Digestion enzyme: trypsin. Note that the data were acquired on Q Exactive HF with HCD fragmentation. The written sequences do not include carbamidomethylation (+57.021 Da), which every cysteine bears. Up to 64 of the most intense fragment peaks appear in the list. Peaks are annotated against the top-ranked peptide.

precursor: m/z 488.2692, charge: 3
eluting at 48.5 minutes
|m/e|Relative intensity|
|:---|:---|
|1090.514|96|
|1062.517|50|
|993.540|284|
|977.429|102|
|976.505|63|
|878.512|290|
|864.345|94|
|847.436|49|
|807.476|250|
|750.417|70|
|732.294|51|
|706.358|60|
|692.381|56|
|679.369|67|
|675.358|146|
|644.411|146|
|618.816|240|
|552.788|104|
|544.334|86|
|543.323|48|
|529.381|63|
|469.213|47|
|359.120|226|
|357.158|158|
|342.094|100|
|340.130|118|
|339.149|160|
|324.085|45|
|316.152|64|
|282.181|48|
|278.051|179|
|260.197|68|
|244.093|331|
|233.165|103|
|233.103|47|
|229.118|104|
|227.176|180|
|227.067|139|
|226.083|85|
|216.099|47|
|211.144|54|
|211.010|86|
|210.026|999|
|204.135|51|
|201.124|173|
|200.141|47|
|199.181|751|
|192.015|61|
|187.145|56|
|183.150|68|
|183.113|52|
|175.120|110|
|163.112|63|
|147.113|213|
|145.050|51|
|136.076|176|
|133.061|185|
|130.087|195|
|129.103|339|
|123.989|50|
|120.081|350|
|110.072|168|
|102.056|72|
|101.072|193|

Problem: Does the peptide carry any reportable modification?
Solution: Modifications to report: none.

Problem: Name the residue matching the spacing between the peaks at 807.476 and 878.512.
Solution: Gap 71.036: alanine (A), residue mass 71.037.

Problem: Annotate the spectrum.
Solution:
  147.113 y1
  260.197 y2
  187.145 y3 2+
  529.381 y4
  644.411 y5
  807.476 y6
  878.512 y7
  993.540 y8
  618.816 y10 2+
  675.358 y11 2+
  227.176 b2
  1090.514 b9
  129.103 y1-H2O
  130.087 y1-NH3
  976.505 y8-NH3
  552.788 y9-NH3 2+
  199.181 a2
  1062.517 a9
  359.120 int DQD
  101.072 imm Q
  136.076 imm Y

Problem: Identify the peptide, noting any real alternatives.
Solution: LLDQDAYDRLIK (0.99)

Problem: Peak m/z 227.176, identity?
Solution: m/z: 227.176 | Ion: b2 | Description: the first 2 residues (LL), charge 1+

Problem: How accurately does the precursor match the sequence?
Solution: Taking 488.2682 as the calculated m/z, the error equals +2.1 ppm.

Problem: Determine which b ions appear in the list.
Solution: b2 and b9.